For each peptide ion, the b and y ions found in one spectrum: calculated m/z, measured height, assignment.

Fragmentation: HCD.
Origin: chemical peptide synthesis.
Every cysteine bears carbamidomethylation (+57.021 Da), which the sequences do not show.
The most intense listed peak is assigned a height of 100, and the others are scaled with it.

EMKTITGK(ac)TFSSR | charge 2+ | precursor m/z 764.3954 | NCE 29
mz 175.119 intens 5 <y1>
mz 262.151 intens 3 <y2>
mz 389.185 intens 12 <b3>
mz 490.233 intens 17 <b4>
mz 496.251 intens 5 <y4>
mz 597.299 intens 17 <y5>
mz 603.317 intens 9 <b5>
mz 634.354 intens 44 <y11++>
mz 699.874 intens 10 <y12++>
mz 767.405 intens 8 <y6>
mz 824.426 intens 44 <y7>
mz 925.474 intens 100 <y8>
mz 1038.558 intens 46 <y9>
mz 1139.605 intens 75 <y10>
mz 1267.700 intens 4 <y11>

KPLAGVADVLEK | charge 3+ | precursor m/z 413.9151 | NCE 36
mz 147.113 intens 35 <y1>
mz 226.155 intens 13 <b2>
mz 276.155 intens 42 <y2>
mz 339.239 intens 14 <b3>
mz 389.239 intens 46 <y3>
mz 410.276 intens 23 <b4>
mz 467.298 intens 100 <b5>
mz 488.308 intens 25 <y4>
mz 566.366 intens 49 <b6>
mz 603.335 intens 26 <y5>
mz 637.403 intens 4 <b7>
mz 674.372 intens 19 <y6>
mz 752.430 intens 8 <b8>

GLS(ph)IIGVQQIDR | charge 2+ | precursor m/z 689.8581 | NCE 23
mz 171.113 intens 2 <b2>
mz 175.119 intens 4 <y1>
mz 290.146 intens 8 <y2>
mz 338.111 intens 9 <b3>
mz 403.230 intens 6 <y3>
mz 451.195 intens 11 <b4>
mz 464.764 intens 3 <y8++>
mz 531.289 intens 12 <y4>
mz 564.279 intens 18 <b5>
mz 604.805 intens 5 <y10++>
mz 621.301 intens 2 <b6>
mz 659.347 intens 36 <y5>
mz 720.369 intens 5 <b7>
mz 758.416 intens 11 <y6>
mz 815.437 intens 100 <y7>
mz 848.428 intens 1 <b8>
mz 928.521 intens 43 <y8>
mz 1041.605 intens 5 <y9>
mz 1089.570 intens 2 <b10>
mz 1204.597 intens 1 <b11>
mz 1208.604 intens 1 <y10>

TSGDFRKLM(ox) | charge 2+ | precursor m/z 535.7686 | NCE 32
mz 166.053 intens 51 <y1>
mz 189.087 intens 54 <b2>
mz 279.137 intens 18 <y2>
mz 355.705 intens 48 <y5++>
mz 361.135 intens 24 <b4>
mz 407.232 intens 6 <y3>
mz 413.218 intens 8 <y6++>
mz 441.729 intens 50 <y7++>
mz 453.246 intens 65 <b8++>
mz 485.245 intens 100 <y8++>
mz 563.333 intens 6 <y4>
mz 664.305 intens 8 <b6>
mz 710.402 intens 39 <y5>
mz 792.400 intens 15 <b7>
mz 825.429 intens 10 <y6>
mz 882.450 intens 60 <y7>
mz 905.484 intens 28 <b8>
mz 969.482 intens 16 <y8>

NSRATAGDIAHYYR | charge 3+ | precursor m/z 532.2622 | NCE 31
mz 175.119 intens 7 <y1>
mz 319.656 intens 55 <y4++>
mz 338.182 intens 9 <y2>
mz 355.174 intens 26 <y5++>
mz 358.183 intens 2 <b3>
mz 387.180 intens 12 <b8++>
mz 411.716 intens 22 <y6++>
mz 443.723 intens 4 <b9++>
mz 469.230 intens 3 <y7++>
mz 479.241 intens 2 <b10++>
mz 497.741 intens 3 <y8++>
mz 501.246 intens 42 <y3>
mz 530.268 intens 4 <b5>
mz 533.259 intens 3 <y9++>
mz 547.771 intens 10 <b11++>
mz 583.783 intens 3 <y10++>
mz 601.305 intens 3 <b6>
mz 619.302 intens 3 <y11++>
mz 629.302 intens 3 <b12++>
mz 638.305 intens 59 <y4>
mz 658.327 intens 5 <b7>
mz 697.352 intens 1 <y12++>
mz 709.342 intens 43 <y5>
mz 710.834 intens 2 <b13++>
mz 740.868 intens 1 <y13++>
mz 773.354 intens 100 <b8>
mz 822.426 intens 4 <y6>
mz 886.438 intens 15 <b9>
mz 937.453 intens 2 <y7>
mz 957.475 intens 28 <b10>
mz 994.474 intens 2 <y8>

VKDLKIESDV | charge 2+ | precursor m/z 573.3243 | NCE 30
mz 118.086 intens 13 <y1>
mz 228.171 intens 100 <b2>
mz 233.113 intens 16 <y2>
mz 320.145 intens 10 <y3>
mz 343.198 intens 70 <b3>
mz 449.188 intens 4 <y4>
mz 456.282 intens 8 <b4>
mz 457.271 intens 6 <b8++>
mz 514.785 intens 44 <b9++>
mz 523.790 intens 72 <y9++>
mz 562.272 intens 28 <y5>
mz 584.377 intens 9 <b5>
mz 690.367 intens 56 <y6>
mz 697.461 intens 11 <b6>
mz 803.451 intens 56 <y7>
mz 826.503 intens 8 <b7>
mz 913.535 intens 7 <b8>
mz 918.478 intens 85 <y8>
mz 1028.562 intens 12 <b9>
mz 1046.573 intens 28 <y9>